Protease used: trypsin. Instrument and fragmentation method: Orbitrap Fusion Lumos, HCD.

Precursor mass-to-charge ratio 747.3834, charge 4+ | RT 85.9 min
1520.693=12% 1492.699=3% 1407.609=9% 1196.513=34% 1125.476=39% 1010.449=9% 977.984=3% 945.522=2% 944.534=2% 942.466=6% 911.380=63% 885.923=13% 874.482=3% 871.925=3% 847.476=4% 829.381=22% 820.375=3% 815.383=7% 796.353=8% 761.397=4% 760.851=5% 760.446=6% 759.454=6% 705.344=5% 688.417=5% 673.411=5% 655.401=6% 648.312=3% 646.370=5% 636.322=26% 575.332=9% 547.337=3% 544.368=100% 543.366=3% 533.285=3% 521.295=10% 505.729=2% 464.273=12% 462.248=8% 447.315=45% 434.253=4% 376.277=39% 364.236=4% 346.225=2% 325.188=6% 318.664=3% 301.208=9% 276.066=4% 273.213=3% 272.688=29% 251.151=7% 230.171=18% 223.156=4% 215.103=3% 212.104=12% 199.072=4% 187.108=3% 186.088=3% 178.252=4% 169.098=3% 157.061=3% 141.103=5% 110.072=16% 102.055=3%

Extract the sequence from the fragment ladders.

The precursor at m/z 747.3834, charge 4+, has a neutral mass of 2985.504 Da.

The y ladder begins at 19.018 (water plus a proton) and is read from the C-terminus:
y1 376.277: +357.259 = K(+229.16)
y2 447.315: +71.038 = A
y3 544.368: +97.053 = P
y4 673.411: +129.043 = E
y5 760.446: +87.035 = S
y6 847.476: +87.030 = S
MH+ minus the last y ion: 2139.04 = a gap of unknown composition

Starting from a proton (1.007), the b series reads from the N-terminus:
b1 301.208: +300.201 = A with the terminal +229.16
b2 464.273: +163.065 = Y
b3 521.295: +57.022 = G
b4 636.322: +115.027 = D
b5 796.353: +160.031 = C(+57.02)
b6 911.380: +115.027 = D
b7 1010.449: +99.069 = V
b8 1125.476: +115.027 = D
b9 1196.513: +71.037 = A
b11 1407.609: +211.096 = maybe N + P; order not shown
b12 1520.693: +113.084 = L/I

The complement of y 847.476 lies 619.35 from b 1520.693: a gap of unknown composition

Together the steps give [TMT6plex]-AYGDC[Carbamidomethyl]DVDA[gap 211.096]L[gap 619.35]SSEPAK[TMT6plex], with each open stretch written as its mass. Read L as L or I.

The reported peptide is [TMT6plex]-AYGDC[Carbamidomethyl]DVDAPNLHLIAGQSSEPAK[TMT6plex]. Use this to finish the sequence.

211.096 Da is PN, whose residues add up to 211.096.
619.35 Da is HLIAGQ, whose residues add up to 619.344.
Whole peptide: calculated 2985.491 Da, measured 2985.504.

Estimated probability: 99%
Fragment ions: 376.277 (y1), 447.315 (y2), 544.368 (y3), 272.688 (y3++), 673.411 (y4), 760.446 (y5), 847.476 (y6), 301.208 (b1), 464.273 (b2), 521.295 (b3), 636.322 (b4), 796.353 (b5), 911.380 (b6), 1010.449 (b7), 1125.476 (b8), 1196.513 (b9), 1407.609 (b11), 1520.693 (b12), 829.381 (b13++), 885.923 (b14++), 942.466 (b15++), 977.984 (b16++), 655.401 (y4-H2O), 820.375 (b13-H2O++), 273.213 (a1), 1492.699 (a12), 141.103 (int AP-CO), 169.098 (int AP), 186.088 (int GQ), 187.108 (int DV-CO), 212.104 (int PN), 215.103 (int DV), 223.156 (int LH-CO), 251.151 (int LH), 276.066 (int DC[Carbamidomethyl]), 325.188 (int PNL), 364.236 (int LHL), 462.248 (int PNLH), 575.332 (int PNLHL), 688.417 (int PNLHLI), 102.055 (imm E), 110.072 (imm H), 230.171 (intact tag)